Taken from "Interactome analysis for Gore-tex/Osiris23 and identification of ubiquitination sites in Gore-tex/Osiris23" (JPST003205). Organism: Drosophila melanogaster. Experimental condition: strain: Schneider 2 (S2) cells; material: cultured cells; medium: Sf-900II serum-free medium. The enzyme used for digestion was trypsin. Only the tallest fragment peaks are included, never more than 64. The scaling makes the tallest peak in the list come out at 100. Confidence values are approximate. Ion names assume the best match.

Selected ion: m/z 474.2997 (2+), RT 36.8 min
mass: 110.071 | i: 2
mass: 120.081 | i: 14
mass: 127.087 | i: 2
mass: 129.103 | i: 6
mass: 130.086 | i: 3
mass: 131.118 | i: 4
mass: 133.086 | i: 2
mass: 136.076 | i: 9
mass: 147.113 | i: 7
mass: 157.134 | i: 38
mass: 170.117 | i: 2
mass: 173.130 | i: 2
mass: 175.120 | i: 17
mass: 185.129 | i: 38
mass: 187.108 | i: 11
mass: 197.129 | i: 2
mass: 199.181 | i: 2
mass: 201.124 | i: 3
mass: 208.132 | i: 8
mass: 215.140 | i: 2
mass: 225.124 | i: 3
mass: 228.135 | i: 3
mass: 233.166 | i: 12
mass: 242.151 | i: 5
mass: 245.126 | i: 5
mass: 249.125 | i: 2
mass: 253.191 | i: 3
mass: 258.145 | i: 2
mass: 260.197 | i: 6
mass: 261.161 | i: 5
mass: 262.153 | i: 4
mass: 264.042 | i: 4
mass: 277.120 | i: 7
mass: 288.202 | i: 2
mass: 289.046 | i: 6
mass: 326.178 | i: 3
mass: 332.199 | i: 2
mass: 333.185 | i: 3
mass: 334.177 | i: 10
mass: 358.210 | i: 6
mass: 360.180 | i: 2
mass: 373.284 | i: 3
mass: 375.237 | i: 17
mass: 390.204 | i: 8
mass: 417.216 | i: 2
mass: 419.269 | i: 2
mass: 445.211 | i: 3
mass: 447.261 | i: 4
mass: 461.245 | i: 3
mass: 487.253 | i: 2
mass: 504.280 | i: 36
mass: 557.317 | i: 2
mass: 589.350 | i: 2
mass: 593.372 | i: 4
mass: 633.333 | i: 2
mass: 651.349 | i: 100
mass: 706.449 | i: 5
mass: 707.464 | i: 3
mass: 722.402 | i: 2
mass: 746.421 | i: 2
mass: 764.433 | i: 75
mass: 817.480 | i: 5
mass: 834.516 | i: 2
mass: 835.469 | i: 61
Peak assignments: y1+ (147.113), y2+ (260.197), y3+ (373.284), y5+ (593.372), y6+ (706.449), y7+ (834.516), b2+ (242.151), y1-H2O+ (129.103), y1-NH3+ (130.086), y7-NH3+ (817.480), b2-NH3+ (225.124), b5-H2O+ (557.317), imm. Y (136.076)
Possible sequences:
- IQIGYLLK	fairly high, 90%
PTMs: none | Elemental formula: C46H78N10O11 | Error: -0.3 ppm | Bond coverage: 6 of 7 | Precursor neutral mass: 946.585 Da | Residues the ladder does not order: G4-Y5